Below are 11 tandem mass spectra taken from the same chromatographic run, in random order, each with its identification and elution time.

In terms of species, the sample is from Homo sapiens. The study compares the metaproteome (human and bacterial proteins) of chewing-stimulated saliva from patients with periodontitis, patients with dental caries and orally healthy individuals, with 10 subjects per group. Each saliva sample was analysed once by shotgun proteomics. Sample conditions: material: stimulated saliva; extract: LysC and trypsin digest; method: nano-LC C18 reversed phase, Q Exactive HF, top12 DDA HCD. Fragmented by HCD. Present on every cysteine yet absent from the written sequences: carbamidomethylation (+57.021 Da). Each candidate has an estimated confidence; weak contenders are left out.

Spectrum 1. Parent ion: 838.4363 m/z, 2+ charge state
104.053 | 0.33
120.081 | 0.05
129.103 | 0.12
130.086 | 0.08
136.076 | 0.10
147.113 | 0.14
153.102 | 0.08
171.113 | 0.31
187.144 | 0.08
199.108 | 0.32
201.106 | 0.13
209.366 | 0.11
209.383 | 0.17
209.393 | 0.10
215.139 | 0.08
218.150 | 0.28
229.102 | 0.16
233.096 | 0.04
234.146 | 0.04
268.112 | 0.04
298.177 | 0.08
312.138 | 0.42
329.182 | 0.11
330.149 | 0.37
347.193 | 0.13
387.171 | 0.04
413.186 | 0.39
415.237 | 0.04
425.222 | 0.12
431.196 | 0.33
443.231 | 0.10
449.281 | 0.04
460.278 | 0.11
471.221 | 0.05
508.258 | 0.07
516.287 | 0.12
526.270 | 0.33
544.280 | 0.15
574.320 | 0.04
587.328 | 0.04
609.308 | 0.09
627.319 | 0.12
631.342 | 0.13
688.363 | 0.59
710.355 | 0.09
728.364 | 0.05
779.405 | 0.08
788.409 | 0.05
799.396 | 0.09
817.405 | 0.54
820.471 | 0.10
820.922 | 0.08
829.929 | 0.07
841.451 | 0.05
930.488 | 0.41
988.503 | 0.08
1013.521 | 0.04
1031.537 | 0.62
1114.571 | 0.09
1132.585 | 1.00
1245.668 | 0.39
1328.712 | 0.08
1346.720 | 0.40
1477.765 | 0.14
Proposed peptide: TPMTLTTLEGGNLEAK 0.99
Assignments: 104.05 -> Imm-M, 129.10 -> y1-H2O, 130.09 -> y1-NH3, 147.11 -> y1, 171.11 -> a2, 187.14 -> int(TL-CO), 199.11 -> b2, 201.11 -> int(PM-CO), 215.14 -> int(TL), 218.15 -> y2, 229.10 -> int(PM), 233.10 -> int(MT), 312.14 -> b3-H2O, 329.18 -> y3-H2O, 330.15 -> b3, 347.19 -> y3, 413.19 -> b4-H2O, 431.20 -> b4, 443.23 -> int(PMTL), 460.28 -> y4, 516.29 -> a5, 526.27 -> b5-H2O, 544.28 -> b5, 574.32 -> y5, 627.32 -> b6-H2O, 631.34 -> y6, 688.36 -> y7, 728.36 -> b7-H2O, 799.40 -> y8-H2O, 817.41 -> y8, 841.45 -> b8-H2O, 930.49 -> y9, 988.50 -> b9, 1013.52 -> y10-H2O, 1031.54 -> y10, 1114.57 -> y11-H2O, 1132.59 -> y11, 1245.67 -> y12, 1328.71 -> y13-H2O, 1346.72 -> y13, 1477.77 -> y14
Retention time: 115.7 min

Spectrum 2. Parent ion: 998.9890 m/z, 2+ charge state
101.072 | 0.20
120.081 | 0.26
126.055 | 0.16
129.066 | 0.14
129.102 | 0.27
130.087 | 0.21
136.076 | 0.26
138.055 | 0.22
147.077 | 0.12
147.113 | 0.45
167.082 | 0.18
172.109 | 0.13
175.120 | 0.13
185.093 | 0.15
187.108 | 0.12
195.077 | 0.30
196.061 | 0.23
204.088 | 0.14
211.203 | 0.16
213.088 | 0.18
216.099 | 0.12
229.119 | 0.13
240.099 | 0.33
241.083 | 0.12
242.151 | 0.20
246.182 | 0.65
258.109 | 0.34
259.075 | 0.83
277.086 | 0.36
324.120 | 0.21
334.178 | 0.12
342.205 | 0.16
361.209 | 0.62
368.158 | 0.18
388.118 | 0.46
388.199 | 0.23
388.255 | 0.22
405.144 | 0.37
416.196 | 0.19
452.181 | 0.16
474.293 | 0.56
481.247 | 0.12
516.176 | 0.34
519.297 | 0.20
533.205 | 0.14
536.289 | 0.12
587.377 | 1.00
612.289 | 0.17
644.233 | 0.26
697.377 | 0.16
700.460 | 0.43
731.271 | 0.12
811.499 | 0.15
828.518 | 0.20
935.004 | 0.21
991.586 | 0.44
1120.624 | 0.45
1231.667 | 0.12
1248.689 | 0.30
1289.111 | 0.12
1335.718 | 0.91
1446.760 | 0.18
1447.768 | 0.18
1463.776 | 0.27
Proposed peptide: EM(+15.99)EQQSQEYQILLDVK 0.90
Assignments: 101.07 -> Imm-Q, 129.10 -> y1-H2O, 130.09 -> y1-NH3, 136.08 -> Imm-Y, 147.11 -> y1, 213.09 -> b2-CH4SO, 216.10 -> int(QS), 229.12 -> int(LD), 240.10 -> int(EQ-H2O), 242.15 -> int(QI), 246.18 -> y2, 258.11 -> int(EQ), 259.08 -> b2-H2O, 277.09 -> b2, 342.21 -> int(LLD), 361.21 -> y3, 388.12 -> b3-H2O, 405.14 -> int(M(+15.99)EQ), 474.29 -> y4, 516.18 -> b4-H2O, 533.21 -> int(M(+15.99)EQQ), 587.38 -> y5, 644.23 -> b5-H2O, 700.46 -> y6, 731.27 -> b6-H2O, 811.50 -> y7-NH3, 828.52 -> y7, 991.59 -> y8, 1120.62 -> y9, 1231.67 -> y10-NH3, 1248.69 -> y10, 1335.72 -> y11, 1446.76 -> y12-NH3, 1447.77 -> y12-NH3 M+1, 1463.78 -> y12
Retention time: 125.7 min

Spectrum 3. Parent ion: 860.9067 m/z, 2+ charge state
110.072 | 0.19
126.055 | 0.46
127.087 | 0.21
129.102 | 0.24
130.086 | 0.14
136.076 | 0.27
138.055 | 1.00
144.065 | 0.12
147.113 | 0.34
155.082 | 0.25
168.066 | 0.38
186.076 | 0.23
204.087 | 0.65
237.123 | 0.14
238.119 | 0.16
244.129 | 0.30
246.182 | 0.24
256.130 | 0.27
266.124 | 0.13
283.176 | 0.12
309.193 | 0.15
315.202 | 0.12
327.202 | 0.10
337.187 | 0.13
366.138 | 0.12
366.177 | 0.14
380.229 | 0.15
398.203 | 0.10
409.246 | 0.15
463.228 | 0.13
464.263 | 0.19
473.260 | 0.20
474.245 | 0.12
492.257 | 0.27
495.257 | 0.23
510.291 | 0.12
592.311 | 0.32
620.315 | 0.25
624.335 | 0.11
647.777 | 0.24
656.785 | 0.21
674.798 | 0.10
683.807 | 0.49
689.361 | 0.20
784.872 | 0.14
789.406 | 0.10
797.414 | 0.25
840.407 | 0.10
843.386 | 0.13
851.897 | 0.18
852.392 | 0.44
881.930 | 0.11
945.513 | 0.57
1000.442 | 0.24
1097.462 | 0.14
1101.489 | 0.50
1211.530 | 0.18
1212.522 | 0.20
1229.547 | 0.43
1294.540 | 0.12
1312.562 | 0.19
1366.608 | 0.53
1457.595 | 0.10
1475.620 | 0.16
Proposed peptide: GPTVHQTCSENTYVK 0.99
Assignments: 110.07 -> Imm-H, 127.09 -> a2, 129.10 -> y1-H2O, 130.09 -> y1-NH3, 136.08 -> Imm-Y, 147.11 -> y1, 155.08 -> b2, 238.12 -> b3-H2O, 246.18 -> y2, 256.13 -> b3, 266.12 -> int(HQ), 337.19 -> b4-H2O, 409.25 -> y3, 464.26 -> a5, 474.25 -> b5-H2O, 492.26 -> b5, 510.29 -> y4, 620.32 -> b6, 624.34 -> y5, 647.78 -> b12-H2O 2+, 656.79 -> b12 2+, 674.80 -> y11-H2O 2+, 683.81 -> y11 2+, 840.41 -> y7, 851.90 -> precursor-H2O 2+, 852.39 -> precursor-NH3 2+, 1000.44 -> y8, 1097.46 -> b10, 1101.49 -> y9, 1212.52 -> y10-NH3, 1229.55 -> y10, 1294.54 -> b12-H2O, 1312.56 -> b12, 1366.61 -> y11, 1475.62 -> b13
Retention time: 41.4 min

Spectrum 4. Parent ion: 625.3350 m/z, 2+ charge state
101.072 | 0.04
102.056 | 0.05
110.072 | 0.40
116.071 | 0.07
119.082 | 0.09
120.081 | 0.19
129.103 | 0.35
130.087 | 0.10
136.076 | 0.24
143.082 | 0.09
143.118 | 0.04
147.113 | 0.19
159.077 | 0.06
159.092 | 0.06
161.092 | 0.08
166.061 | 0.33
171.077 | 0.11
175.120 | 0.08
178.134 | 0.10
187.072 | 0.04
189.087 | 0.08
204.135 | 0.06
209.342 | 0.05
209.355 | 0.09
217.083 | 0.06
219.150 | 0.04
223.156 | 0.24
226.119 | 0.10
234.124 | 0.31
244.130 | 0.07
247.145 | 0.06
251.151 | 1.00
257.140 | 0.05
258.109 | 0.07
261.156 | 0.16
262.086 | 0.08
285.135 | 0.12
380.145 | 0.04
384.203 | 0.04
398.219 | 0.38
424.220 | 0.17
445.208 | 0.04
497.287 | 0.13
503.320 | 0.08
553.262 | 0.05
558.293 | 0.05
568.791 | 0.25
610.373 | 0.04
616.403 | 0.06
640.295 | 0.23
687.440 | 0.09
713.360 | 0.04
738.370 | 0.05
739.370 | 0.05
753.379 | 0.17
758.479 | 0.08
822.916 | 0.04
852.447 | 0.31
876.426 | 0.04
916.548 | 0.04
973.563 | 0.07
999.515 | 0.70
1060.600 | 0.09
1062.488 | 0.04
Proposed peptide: LHFVISEYNK 0.99
Assignments: 102.06 -> Imm-E, 110.07 -> Imm-H, 120.08 -> Imm-F, 129.10 -> y1-H2O, 130.09 -> y1-NH3, 136.08 -> Imm-Y, 147.11 -> y1, 189.09 -> int(SE-CO), 217.08 -> int(SE), 219.15 -> int(FV-CO), 223.16 -> a2, 244.13 -> y2-NH3, 247.15 -> int(FV), 251.15 -> b2, 257.14 -> int(HF-CO), 261.16 -> y2, 285.14 -> int(HF), 380.15 -> int(SEY), 384.20 -> int(HFV), 398.22 -> b3, 424.22 -> y3, 497.29 -> b4, 553.26 -> y4, 568.79 -> y9 2+, 610.37 -> b5, 640.30 -> y5, 753.38 -> y6, 852.45 -> y7, 999.52 -> y8
Retention time: 89.6 min

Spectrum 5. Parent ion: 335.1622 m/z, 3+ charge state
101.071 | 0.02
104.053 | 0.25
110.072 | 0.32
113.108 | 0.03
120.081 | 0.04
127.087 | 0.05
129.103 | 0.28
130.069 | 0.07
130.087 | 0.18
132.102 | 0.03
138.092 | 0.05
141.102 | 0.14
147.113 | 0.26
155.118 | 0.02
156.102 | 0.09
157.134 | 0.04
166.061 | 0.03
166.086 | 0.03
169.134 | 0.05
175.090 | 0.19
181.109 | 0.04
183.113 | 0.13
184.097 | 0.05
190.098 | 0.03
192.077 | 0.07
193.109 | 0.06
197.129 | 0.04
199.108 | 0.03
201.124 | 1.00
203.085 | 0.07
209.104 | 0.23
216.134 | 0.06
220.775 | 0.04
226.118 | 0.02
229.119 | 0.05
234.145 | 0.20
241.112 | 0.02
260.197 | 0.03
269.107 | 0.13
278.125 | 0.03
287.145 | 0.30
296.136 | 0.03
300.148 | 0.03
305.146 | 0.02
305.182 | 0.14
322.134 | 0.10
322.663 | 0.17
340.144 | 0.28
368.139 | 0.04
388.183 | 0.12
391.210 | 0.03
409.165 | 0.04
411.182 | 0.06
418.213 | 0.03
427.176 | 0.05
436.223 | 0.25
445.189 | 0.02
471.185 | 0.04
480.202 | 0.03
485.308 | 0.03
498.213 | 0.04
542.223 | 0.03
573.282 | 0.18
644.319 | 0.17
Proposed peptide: DLMAHMASK 0.99
Assignments: 104.05 -> Imm-M, 110.07 -> Imm-H, 129.10 -> y1-H2O, 130.09 -> y1-NH3, 147.11 -> y1, 175.09 -> int(MA-CO), 181.11 -> int(AH-CO), 201.12 -> a2, 203.09 -> int(MA), 209.10 -> int(AH), 216.13 -> y2-H2O, 229.12 -> b2, 234.15 -> y2, 241.11 -> int(HM-CO), 269.11 -> int(HM), 287.15 -> y5 2+, 305.18 -> y3, 322.66 -> y6 2+, 340.14 -> int(MAH), 388.18 -> y7 2+, 411.18 -> int(AHMA), 418.21 -> y4-H2O, 427.18 -> int(HMAS), 436.22 -> y4, 471.19 -> int(MAHM), 573.28 -> y5, 644.32 -> y6
Retention time: 55.9 min

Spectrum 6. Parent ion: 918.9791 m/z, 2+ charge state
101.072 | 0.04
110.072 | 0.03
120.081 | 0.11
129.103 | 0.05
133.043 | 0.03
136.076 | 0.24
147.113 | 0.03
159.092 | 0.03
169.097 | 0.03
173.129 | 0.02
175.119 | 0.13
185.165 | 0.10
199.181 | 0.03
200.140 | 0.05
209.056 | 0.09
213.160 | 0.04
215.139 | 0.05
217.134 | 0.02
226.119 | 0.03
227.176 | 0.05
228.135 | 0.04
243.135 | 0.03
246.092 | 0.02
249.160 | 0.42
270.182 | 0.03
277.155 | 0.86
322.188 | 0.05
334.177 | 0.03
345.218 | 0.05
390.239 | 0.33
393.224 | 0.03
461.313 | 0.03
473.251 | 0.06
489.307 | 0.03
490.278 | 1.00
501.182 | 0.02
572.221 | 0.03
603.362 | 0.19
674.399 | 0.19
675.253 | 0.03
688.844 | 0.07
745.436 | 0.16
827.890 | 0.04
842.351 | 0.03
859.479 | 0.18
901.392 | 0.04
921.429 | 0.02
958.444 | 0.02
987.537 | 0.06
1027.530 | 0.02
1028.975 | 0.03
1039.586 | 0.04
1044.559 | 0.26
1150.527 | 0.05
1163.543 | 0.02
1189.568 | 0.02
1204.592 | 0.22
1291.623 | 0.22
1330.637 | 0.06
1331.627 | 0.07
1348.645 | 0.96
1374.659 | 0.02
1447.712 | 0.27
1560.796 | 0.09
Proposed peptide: YLLVGSCGQNAALPAFR 0.99
Assignments: 101.07 -> Imm-Q, 120.08 -> Imm-F, 133.04 -> Imm-C(cam), 136.08 -> Imm-Y, 169.10 -> int(PA), 175.12 -> y1, 185.17 -> int(LV-CO), 199.18 -> int(LL-CO), 213.16 -> int(LV), 227.18 -> int(LL), 249.16 -> a2, 270.18 -> int(LVG), 277.16 -> b2, 322.19 -> y2, 390.24 -> b3, 393.22 -> y3, 461.31 -> a4, 473.25 -> y4-NH3, 489.31 -> b4, 490.28 -> y4, 603.36 -> y5, 674.40 -> y6, 745.44 -> y7, 859.48 -> y8, 987.54 -> y9, 1027.53 -> y10-NH3, 1044.56 -> y10, 1163.54 -> b11, 1204.59 -> y11, 1291.62 -> y12, 1330.64 -> b13-NH3, 1331.63 -> y13-NH3, 1348.65 -> y13, 1447.71 -> y14, 1560.80 -> y15
Retention time: 131.7 min

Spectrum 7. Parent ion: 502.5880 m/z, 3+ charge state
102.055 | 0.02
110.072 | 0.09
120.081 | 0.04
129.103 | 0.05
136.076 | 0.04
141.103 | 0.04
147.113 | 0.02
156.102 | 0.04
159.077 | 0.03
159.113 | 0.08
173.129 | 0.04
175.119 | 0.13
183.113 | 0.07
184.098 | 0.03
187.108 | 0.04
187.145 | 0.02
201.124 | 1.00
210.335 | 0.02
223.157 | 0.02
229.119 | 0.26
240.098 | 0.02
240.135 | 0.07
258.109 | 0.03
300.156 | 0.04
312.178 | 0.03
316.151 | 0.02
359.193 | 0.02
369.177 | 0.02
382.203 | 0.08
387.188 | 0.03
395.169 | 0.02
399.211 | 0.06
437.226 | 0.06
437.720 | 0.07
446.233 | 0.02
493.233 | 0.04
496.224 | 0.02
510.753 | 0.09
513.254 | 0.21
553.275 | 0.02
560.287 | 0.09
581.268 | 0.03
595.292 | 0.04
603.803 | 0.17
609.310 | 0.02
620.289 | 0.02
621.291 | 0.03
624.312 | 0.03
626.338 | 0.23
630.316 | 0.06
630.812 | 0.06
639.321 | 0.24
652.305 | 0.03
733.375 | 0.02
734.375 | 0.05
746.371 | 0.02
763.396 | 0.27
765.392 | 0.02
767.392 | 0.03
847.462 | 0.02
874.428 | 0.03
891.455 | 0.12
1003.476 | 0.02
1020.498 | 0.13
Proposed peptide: DLASVEQHINSHR 0.99
Assignments: 102.06 -> Imm-E, 110.07 -> Imm-H, 159.08 -> int(AS), 159.11 -> int(SV-CO), 175.12 -> y1, 187.11 -> int(SV), 201.12 -> a2, 229.12 -> b2, 240.10 -> int(EQ-H2O), 258.11 -> int(EQ), 300.16 -> b3, 312.18 -> y2, 316.15 -> int(SVE), 359.19 -> a4, 369.18 -> b4-H2O, 382.20 -> y6 2+, 387.19 -> b4, 395.17 -> int(EQH), 399.21 -> y3, 437.23 -> y7-H2O 2+, 437.72 -> y7-NH3 2+, 446.23 -> y7 2+, 496.22 -> y4-NH3, 510.75 -> y8 2+, 513.25 -> y4, 560.29 -> y9 2+, 595.29 -> y10-NH3 2+, 603.80 -> y10 2+, 609.31 -> y5-NH3, 626.34 -> y5, 630.32 -> y11-H2O 2+, 630.81 -> y11-NH3 2+, 639.32 -> y11 2+, 746.37 -> y6-NH3, 763.40 -> y6, 874.43 -> y7-NH3, 891.46 -> y7, 1003.48 -> y8-NH3, 1020.50 -> y8
Retention time: 67.3 min

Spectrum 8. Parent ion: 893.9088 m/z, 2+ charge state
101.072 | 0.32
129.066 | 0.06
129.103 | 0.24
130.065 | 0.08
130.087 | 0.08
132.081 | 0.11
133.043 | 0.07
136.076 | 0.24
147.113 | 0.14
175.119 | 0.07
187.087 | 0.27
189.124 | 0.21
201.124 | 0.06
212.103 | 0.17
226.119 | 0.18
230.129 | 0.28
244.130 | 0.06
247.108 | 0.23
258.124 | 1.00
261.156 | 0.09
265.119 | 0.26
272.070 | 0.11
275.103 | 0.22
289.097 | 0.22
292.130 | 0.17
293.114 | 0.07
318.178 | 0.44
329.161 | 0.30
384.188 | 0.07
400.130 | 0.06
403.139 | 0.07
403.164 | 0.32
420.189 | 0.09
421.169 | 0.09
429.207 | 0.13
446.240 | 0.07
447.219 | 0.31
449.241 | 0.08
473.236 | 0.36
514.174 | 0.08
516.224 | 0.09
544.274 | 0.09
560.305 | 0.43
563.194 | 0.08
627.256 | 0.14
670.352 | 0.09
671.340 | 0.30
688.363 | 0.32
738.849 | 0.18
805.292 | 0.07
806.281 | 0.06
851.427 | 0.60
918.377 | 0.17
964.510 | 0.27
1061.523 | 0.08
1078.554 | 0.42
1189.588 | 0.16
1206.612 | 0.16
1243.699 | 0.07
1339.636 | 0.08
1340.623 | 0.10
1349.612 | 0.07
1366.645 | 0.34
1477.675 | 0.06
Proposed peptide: EYQCQNLYQLEGNK 0.99
Assignments: 101.07 -> Imm-Q, 129.10 -> y1-H2O, 130.09 -> y1-NH3, 133.04 -> Imm-C(cam), 136.08 -> Imm-Y, 147.11 -> y1, 244.13 -> y2-NH3, 261.16 -> y2, 265.12 -> a2, 275.10 -> b2-H2O, 289.10 -> int(QC), 292.13 -> int(YQ), 293.11 -> b2, 318.18 -> y3, 403.14 -> int(CQN), 403.16 -> b3-H2O, 421.17 -> b3, 429.21 -> y4-H2O, 447.22 -> y4, 516.22 -> int(CQNL), 560.31 -> y5, 563.19 -> b4-H2O, 670.35 -> y6-H2O, 671.34 -> y6-NH3, 688.36 -> y6, 738.85 -> y12-H2O 2+, 805.29 -> b6-H2O, 806.28 -> b6-NH3, 851.43 -> y7, 918.38 -> b7-H2O, 964.51 -> y8, 1061.52 -> y9-NH3, 1078.55 -> y9, 1189.59 -> y10-NH3, 1206.61 -> y10, 1349.61 -> y11-NH3, 1366.65 -> y11, 1477.68 -> y12-NH3
Retention time: 86.2 min

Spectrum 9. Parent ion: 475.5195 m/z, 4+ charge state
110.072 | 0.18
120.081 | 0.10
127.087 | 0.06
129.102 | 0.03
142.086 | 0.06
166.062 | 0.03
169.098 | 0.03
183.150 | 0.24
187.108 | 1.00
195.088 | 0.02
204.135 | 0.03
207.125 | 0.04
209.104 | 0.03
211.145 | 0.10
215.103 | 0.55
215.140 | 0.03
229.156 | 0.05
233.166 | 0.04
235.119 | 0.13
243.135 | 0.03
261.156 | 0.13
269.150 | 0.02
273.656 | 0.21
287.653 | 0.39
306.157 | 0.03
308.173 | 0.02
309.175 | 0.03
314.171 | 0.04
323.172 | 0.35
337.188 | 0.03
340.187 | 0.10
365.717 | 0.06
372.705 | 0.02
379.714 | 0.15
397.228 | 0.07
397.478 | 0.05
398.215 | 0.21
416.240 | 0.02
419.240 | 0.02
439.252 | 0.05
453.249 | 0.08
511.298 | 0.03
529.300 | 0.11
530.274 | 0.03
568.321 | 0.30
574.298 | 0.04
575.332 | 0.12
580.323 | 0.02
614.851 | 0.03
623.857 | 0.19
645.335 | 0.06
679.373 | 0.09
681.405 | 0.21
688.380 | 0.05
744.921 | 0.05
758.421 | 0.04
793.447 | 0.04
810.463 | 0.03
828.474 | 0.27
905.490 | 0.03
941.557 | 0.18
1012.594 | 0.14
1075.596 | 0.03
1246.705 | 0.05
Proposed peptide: DVVPIEPHALFLGIHGGK 0.99
Assignments: 110.07 -> Imm-H, 120.08 -> Imm-F, 129.10 -> y1-H2O, 183.15 -> int(PI-CO), 187.11 -> a2, 195.09 -> int(HG), 204.14 -> y2, 207.13 -> int(PH-CO), 209.10 -> int(HA), 211.15 -> int(PI), 215.10 -> b2, 215.14 -> int(IE-CO), 235.12 -> int(PH), 243.14 -> int(IE), 261.16 -> y3, 306.16 -> int(PHA), 308.17 -> int(GIH), 314.17 -> b3, 340.19 -> int(PIE), 397.23 -> y15 4+, 397.48 -> y15 4+ M+1, 398.22 -> y4, 416.24 -> y12 3+, 419.24 -> int(PHAL), 511.30 -> y5, 529.30 -> y15 3+, 568.32 -> y6, 574.30 -> int(PIEPH), 575.33 -> y11 2+, 623.86 -> y12 2+, 645.34 -> int(PIEPHA), 679.37 -> y13-H2O 2+, 681.41 -> y7, 688.38 -> y13 2+, 744.92 -> y14 2+, 793.45 -> y15 2+, 828.47 -> y8, 941.56 -> y9, 1012.59 -> y10, 1246.71 -> y12
Retention time: 129.0 min

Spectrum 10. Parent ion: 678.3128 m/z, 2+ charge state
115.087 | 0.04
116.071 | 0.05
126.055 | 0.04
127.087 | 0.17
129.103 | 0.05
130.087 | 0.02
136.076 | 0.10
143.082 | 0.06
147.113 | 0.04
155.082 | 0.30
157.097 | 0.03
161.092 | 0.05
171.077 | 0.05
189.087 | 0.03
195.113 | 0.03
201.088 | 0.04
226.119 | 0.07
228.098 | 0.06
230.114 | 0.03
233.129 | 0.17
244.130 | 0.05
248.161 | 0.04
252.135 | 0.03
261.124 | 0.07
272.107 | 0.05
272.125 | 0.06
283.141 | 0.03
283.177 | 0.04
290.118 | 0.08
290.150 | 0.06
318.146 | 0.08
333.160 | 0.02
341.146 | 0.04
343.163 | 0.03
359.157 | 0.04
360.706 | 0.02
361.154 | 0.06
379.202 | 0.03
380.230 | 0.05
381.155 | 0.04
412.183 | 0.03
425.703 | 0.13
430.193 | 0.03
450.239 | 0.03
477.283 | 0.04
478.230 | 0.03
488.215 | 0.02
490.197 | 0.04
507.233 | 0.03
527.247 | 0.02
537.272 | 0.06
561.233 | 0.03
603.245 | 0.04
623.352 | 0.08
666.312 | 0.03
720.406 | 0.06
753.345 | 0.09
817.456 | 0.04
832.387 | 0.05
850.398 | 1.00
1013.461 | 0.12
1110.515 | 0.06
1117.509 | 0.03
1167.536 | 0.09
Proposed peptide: STGPYPSESAMTK 0.99
Assignments: 127.09 -> int(GP-CO), 129.10 -> y1-H2O, 130.09 -> y1-NH3, 136.08 -> Imm-Y, 147.11 -> y1, 155.08 -> int(GP), 161.09 -> a2, 171.08 -> b2-H2O, 189.09 -> b2, 228.10 -> b3-H2O, 233.13 -> int(PY-CO), 248.16 -> y2, 261.12 -> int(PY), 272.11 -> int(SAM-H2O), 290.12 -> int(SAM), 318.15 -> int(GPY), 343.16 -> b4, 379.20 -> y3, 425.70 -> y8 2+, 450.24 -> y4, 488.22 -> b5-H2O, 507.23 -> y9 2+, 537.27 -> y5, 603.25 -> int(PSESAM), 666.31 -> y6, 753.35 -> y7, 832.39 -> y8-H2O, 850.40 -> y8, 1013.46 -> y9, 1110.52 -> y10, 1167.54 -> y11
Retention time: 57.2 min

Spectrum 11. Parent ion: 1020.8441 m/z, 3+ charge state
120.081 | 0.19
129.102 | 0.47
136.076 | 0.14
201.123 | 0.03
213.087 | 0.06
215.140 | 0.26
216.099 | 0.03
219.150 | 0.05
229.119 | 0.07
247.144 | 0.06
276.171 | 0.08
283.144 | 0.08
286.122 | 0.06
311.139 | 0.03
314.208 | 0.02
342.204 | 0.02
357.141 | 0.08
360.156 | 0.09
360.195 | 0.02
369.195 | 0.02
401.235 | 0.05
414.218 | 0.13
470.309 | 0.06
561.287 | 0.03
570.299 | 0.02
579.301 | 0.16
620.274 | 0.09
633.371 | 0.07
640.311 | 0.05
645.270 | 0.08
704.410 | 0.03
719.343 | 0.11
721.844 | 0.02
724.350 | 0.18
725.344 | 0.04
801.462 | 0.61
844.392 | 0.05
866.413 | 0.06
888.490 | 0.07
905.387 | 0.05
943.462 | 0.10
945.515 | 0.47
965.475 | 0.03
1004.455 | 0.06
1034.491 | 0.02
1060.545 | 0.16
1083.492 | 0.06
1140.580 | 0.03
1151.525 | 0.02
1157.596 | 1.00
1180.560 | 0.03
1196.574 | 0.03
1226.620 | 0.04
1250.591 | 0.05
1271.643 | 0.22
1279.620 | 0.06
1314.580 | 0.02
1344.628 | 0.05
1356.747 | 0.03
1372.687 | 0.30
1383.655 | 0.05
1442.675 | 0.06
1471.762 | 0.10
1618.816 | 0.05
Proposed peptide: YFKPGMPFDLM(+15.99)VFVTNPDGSPAYRVPV 0.99
Assignments: 120.08 -> Imm-F, 136.08 -> Imm-Y, 201.12 -> int(VT), 213.09 -> int(PD), 215.14 -> y2, 216.10 -> int(TN), 219.15 -> int(VF-CO), 229.12 -> int(DL), 247.14 -> int(VF), 276.17 -> int(FK), 283.14 -> a2, 286.12 -> int(PGM), 311.14 -> b2, 314.21 -> y3, 357.14 -> int(PDGS), 360.16 -> int(PFD), 360.20 -> int(LM(+15.99)V), 401.24 -> y7 2+, 414.22 -> int(KPGM), 470.31 -> y4, 570.30 -> y11-H2O 2+, 579.30 -> y11 2+, 620.27 -> int(PFDLM(+15.99)), 633.37 -> y5, 645.27 -> int(PGMPFD), 704.41 -> y6, 719.34 -> int(PFDLM(+15.99)V), 721.84 -> b12 2+, 724.35 -> b6, 801.46 -> y7, 888.49 -> y8, 943.46 -> b16-H2O 2+, 945.52 -> y9, 1060.55 -> y10, 1083.49 -> b9, 1157.60 -> y11, 1196.57 -> b10, 1271.64 -> y12, 1279.62 -> b11-CH4SO, 1372.69 -> y13, 1442.68 -> b12, 1471.76 -> y14, 1618.82 -> y15
Retention time: 144.9 min